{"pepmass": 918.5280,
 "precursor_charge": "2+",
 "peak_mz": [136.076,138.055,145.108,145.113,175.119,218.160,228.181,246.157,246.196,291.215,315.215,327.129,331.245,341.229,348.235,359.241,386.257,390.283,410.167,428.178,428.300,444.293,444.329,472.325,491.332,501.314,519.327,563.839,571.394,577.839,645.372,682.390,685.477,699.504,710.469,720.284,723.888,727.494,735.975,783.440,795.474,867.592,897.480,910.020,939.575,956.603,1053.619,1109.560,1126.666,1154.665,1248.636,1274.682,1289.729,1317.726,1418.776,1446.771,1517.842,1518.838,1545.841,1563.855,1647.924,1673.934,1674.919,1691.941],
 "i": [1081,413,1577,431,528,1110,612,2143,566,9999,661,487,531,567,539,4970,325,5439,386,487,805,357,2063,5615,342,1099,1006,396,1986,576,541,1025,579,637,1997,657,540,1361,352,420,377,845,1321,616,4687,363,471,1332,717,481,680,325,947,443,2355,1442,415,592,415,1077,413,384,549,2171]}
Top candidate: [iTRAQ4plex]-TLIVRPDNTYEVK[iTRAQ4plex]
How sure: 0.99
Modified residues: an iTRAQ 4-plex tag on the N-terminus and an iTRAQ 4-plex tag on K13; Elemental formula: C77[13C]6H138N20[15N]2O24; Explained intensity: 82%; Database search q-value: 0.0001; Protein match: Calreticulin (Calr, P14211); Position in protein: 173-185; Species: Mus musculus; Precursor neutral mass: 1835.041 Da; Specificity: one end was not made by the enzyme
Assignments: 136.076 = imm Y | 145.108 = cleaved tag | 218.160 = a1 | 246.157 = b1 | 291.215 = y1 | 327.129 = internal-PDN | 331.245 = a2 | 341.229 = b2-H2O | 359.241 = b2 | 390.283 = y2 | 428.178 = internal-PDNT | 444.329 = a3 | 472.325 = b3 | 501.314 = y3-H2O | 519.327 = y3 | 571.394 = b4 | 577.839 = b9++ | 682.390 = y4 | 699.504 = a5 | 710.469 = b5-NH3 | 720.284 = internal-PDNTYE | 723.888 = b11++ | 727.494 = b5 | 783.440 = y5 | 897.480 = y6 | 910.020 = p-NH3++ | 939.575 = b7 | 1053.619 = b8 | 1109.560 = y8 | 1126.666 = a9 | 1154.665 = b9 | 1248.636 = y9-NH3 | 1289.729 = a10 | 1317.726 = b10 | 1418.776 = a11 | 1446.771 = b11 | 1517.842 = a12 | 1518.838 = a12 isotope | 1545.841 = b12

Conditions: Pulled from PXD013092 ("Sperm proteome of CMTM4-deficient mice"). The sample was taken from Mus musculus. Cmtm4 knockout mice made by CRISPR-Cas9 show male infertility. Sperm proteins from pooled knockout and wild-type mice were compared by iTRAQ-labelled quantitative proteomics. Conditions of this sample: material: sperm; itraq mix: Cmtm4 knockout and wild type. Digested with trypsin. Measurements were performed with Q Exactive as the instrument.